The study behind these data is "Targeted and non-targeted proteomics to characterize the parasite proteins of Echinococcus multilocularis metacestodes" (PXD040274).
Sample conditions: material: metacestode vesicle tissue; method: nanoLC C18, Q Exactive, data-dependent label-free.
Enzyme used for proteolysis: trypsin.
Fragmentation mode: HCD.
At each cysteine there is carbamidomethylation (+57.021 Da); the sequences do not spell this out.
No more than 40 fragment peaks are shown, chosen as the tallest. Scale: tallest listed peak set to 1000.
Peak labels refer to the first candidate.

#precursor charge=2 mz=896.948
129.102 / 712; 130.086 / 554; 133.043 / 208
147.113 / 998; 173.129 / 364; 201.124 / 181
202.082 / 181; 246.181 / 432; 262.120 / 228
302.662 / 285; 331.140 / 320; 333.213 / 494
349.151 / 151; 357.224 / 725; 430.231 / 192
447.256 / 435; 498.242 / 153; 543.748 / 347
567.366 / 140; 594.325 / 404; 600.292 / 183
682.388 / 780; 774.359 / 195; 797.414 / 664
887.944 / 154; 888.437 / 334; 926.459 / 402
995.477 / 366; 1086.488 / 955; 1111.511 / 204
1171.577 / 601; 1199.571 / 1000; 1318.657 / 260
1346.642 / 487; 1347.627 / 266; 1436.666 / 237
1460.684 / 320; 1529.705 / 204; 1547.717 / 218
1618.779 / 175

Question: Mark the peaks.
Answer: 147.113 y1, 246.181 y2, 333.213 y3, 447.256 y4, 594.325 y5, 1111.511 y9, 1436.666 y12, 201.124 b2, 357.224 b3, 567.366 b5, 682.388 b6, 797.414 b7, 926.459 b8, 1086.488 b9, 543.748 b9(2+), 1199.571 b10, 600.292 b10(2+), 1346.642 b11, 1460.684 b12, 1547.717 b13, 774.359 b13(2+), 129.102 y1-H2O, 130.086 y1-NH3, 430.231 y4-NH3, 1529.705 b13-H2O, 173.129 a2, 1171.577 a10, 887.944 p-H2O(2+), 888.437 p-NH3(2+), 202.082 int NS, 262.120 int FN, 331.140 int FNS-H2O, 349.151 int FNS, 133.043 immonium C(cam)

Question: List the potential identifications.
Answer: SLRPIDDECIFNSVK, 0.99

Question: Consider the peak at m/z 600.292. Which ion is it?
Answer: m/z 600.292 is assigned as b10(2+), that is, the first 10 residues (SLRPIDDECI), charge 2+.

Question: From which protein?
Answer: Pyruvate dehydrogenase E1 component subunit beta (EmuJ_000956200, A0A068YHS6), residues 269 to 283.

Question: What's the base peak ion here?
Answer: m/z: 1199.571 | Ion: b10 | Description: the first 10 residues (SLRPIDDECI), charge 1+

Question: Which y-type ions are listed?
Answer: y1, y2, y3, y4, y5, y9 and y12.